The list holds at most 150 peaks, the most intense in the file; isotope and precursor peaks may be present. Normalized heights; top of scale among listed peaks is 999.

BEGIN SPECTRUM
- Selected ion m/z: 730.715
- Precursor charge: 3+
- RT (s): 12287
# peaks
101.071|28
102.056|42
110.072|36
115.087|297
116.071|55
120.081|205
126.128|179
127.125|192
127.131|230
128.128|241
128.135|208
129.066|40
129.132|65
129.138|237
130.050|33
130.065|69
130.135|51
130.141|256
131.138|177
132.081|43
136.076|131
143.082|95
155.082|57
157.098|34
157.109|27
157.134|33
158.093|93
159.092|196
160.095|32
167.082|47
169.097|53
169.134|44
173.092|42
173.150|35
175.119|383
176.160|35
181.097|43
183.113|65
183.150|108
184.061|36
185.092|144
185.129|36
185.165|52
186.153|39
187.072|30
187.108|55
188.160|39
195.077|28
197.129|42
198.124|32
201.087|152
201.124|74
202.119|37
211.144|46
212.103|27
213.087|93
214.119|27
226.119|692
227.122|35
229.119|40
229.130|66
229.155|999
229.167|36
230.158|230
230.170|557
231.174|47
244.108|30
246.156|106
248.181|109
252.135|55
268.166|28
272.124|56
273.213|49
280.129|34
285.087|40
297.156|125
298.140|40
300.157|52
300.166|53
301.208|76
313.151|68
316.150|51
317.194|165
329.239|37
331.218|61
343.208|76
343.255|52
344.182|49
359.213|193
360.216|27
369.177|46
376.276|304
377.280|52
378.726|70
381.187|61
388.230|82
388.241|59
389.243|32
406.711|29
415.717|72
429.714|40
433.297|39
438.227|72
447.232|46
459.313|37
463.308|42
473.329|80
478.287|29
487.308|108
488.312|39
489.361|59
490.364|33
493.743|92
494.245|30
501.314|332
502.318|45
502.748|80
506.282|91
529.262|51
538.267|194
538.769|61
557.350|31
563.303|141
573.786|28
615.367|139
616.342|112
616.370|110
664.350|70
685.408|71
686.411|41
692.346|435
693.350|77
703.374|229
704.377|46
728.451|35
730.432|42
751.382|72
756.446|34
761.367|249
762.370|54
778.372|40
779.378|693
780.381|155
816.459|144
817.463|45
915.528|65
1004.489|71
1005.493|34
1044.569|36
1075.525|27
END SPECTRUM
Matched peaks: 175.119 [y1 +R], 246.156 [y2 +A], 317.194 [y3 +A], 388.230 [y4 +A], 501.314 [y5 +L], 616.342 [y6 +D], 703.374 [y7 +S], 816.459 [y8 +L], 915.528 [y9 +V], 1044.569 [y10 +E], 359.213 [b1 +[TMT6plex]-E], 506.282 [b2 +F], 563.303 [b3 +G], 692.346 [b4 +E], 779.378 [b5 +S], 1004.489 [b7 +PQ], 1075.525 [b8 +A], 157.109 [y1-H2O], 158.093 [y1-NH3], 229.130 [y2-NH3], 300.166 [y3-NH3], 761.367 [b5-H2O], 331.218 [a1], 478.287 [a2], 664.350 [a4], 751.382 [a5], 214.119 [int(AAA)], 272.124 [int(AAE)], 297.156 [int(PQA)], 298.140 [int(LSD-H2O)], 300.157 [int(AEV)], 313.151 [int(SPQ)], 316.150 [int(LSD)], 101.071 [imm. Q], 102.056 [imm. E], 120.081 [imm. F], 230.170 [cleaved tag], 126.128 [reporter ion], 127.125 [reporter ion], 127.131 [reporter ion], 128.128 [reporter ion], 128.135 [reporter ion], 129.132 [reporter ion], 129.138 [reporter ion], 130.135 [reporter ion], 130.141 [reporter ion], 131.138 [reporter ion], 231.174 [cleaved tag iso1], 360.216 [b1 iso1], 502.318 [y5 iso1], 693.350 [b4 iso1], 704.377 [y7 iso1], 762.370 [b5-H2O iso1], 780.381 [b5 iso1], 817.463 [y8 iso1], 1005.493 [b7 iso1]
Suggested sequence: [TMT6plex]-EFGESPQAAEVLSDLAAAR
Conf.: 99%
PTMs: a TMT 6/10/11-plex tag on the N-terminus | Formula: C92[13C]4H153N24[15N]O33 | Theoretical neutral mass: 2189.1167 Da | Matched intensity: 50% | Bond coverage: 17 of 18 | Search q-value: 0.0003 | From protein: RNA helicase (EHUX00137_LOCUS38351, A0A7S3WXA2) | Position in protein: 372-390 | Observed mass: 2189.123 Da

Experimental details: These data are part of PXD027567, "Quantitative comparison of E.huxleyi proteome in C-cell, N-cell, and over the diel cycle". Source organism: Emiliania huxleyi. Proteins were digested with trypsin. Measured on Q Exactive HF (HCD).